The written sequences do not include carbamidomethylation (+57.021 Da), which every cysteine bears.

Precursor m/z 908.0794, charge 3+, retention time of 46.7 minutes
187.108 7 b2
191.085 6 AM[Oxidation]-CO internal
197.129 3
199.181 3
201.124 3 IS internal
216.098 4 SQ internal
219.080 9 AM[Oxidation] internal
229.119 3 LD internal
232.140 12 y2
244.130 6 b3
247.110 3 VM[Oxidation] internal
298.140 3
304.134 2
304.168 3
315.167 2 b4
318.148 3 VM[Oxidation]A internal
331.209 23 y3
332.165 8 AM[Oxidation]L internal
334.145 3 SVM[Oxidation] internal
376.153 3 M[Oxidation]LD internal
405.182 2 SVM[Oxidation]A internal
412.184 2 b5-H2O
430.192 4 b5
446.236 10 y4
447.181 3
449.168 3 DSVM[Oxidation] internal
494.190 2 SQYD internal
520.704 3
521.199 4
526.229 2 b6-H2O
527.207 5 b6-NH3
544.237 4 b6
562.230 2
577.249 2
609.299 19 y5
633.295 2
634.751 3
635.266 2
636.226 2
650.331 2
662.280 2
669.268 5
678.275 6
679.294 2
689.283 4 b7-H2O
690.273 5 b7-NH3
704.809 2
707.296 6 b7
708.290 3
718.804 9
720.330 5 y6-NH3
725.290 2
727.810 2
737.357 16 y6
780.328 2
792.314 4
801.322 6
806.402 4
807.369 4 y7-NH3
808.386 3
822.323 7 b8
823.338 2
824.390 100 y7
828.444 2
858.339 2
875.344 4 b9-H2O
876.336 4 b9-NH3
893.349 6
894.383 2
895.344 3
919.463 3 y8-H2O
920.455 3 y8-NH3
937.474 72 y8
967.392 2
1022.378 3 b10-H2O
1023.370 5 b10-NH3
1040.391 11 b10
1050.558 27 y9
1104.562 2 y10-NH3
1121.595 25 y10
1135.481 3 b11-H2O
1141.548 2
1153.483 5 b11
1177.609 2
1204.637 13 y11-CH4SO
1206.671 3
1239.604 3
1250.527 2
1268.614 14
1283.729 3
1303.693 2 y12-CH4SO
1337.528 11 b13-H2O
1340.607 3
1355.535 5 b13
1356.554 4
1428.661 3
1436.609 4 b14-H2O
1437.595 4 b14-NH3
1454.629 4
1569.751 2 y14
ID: SVGADNYDAM[Oxidation]LDSVM[Oxidation]ALISQYDVGR (99%)
Mods: oxidation on M10 and oxidation on M15
Calculated mass: 2721.2262 Da
Mass error: -3.6 ppm
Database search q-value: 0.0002
Protein: VWFA domain-containing protein (PMEA_00009234, A0AAU9WQ06)
Precursor neutral mass: 2721.216 Da
Order not fixed by the main ion series: S1-V2, A9-M10, D12-S13, V14-M15, G24-R25

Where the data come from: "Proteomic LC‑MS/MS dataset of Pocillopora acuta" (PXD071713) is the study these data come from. The sample analysed here came from Pocillopora acuta. Sample details: material: whole larvae (pool of 10); time: planula larva. Digestion was done with trypsin. Spectra were acquired by HCD fragmentation; the instrument was Q Exactive HF.